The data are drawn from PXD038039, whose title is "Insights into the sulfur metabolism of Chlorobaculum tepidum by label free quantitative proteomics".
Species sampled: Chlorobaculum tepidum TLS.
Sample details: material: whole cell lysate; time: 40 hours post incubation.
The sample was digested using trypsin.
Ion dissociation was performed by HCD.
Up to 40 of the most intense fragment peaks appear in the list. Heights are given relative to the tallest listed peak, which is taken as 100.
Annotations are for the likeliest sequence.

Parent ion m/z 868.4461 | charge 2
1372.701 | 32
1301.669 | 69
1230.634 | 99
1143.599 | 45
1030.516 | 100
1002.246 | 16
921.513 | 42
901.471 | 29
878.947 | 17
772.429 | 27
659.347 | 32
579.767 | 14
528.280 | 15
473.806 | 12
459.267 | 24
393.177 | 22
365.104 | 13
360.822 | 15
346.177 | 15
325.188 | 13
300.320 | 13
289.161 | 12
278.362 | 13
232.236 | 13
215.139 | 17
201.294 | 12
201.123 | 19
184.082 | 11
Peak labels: b2 (201.123), y2 (289.161), b3-H2O (346.177), internal-SYAA (393.177), y4 (459.267), y6 (659.347), y7 (772.429), y8 (901.471), y9 (1030.516), y10 (1143.599), y11 (1230.634), y12 (1301.669), y13 (1372.701)
Sequence: LSYAASIEELAEAVNR
ID confidence: confident, 99%
Mods: none
Elemental formula: C75H122N20O27
Monoisotopic mass: 1734.8788 Da
Precursor error: -0.7 ppm
From protein: Aspartate/prephenate aminotransferase (CT0966, Q8KDS8)
Measured neutral mass: 1734.878 Da
Stretches of unproven order: L1-S2, A11-E12, A13-V14, N15-R16